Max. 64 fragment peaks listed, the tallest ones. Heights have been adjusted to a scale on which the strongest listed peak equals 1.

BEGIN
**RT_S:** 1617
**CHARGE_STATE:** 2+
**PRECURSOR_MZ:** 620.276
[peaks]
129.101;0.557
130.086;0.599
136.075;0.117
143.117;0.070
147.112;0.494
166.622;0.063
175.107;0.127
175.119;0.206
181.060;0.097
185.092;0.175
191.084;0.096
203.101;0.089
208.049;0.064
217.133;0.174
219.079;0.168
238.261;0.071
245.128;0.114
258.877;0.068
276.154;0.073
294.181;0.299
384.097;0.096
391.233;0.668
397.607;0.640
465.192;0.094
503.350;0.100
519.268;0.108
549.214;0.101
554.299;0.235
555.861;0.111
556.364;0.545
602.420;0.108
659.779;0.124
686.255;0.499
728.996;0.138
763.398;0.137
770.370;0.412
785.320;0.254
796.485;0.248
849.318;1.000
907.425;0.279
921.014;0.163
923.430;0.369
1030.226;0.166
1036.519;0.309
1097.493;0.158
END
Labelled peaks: 147.112 is y(1); 294.181 is y(2); 391.233 is y(3); 554.299 is y(4); 770.370 is y(6); 907.425 is y(7); 219.079 is b(2); 686.255 is b(6); 849.318 is b(7); 129.101 is y(1)-H2O; 130.086 is y(1)-NH3; 785.320 is b(7)-CH4SO; 191.084 is a(2); 217.133 is internal-PF-CO; 245.128 is internal-PF; 136.075 is imm Y
Peptide: M(+15.99)ANHSEYPFK
Conf.: very strong, 99%
Chemical formula: C55H78N14O17S | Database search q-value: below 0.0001 | Protein: Aldo-keto reductase, putative (G4LXS0) | Taxon: Schistosoma mansoni | Precursor neutral mass: 1238.537 Da

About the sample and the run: The sample under study is from Schistosoma mansoni. Sample details: material: esophageal fragment of adult worm; time: adult, 45 days after mouse infection. Proteins were subjected to digestion with trypsin. Tandem mass spectra were obtained on Q Exactive HF.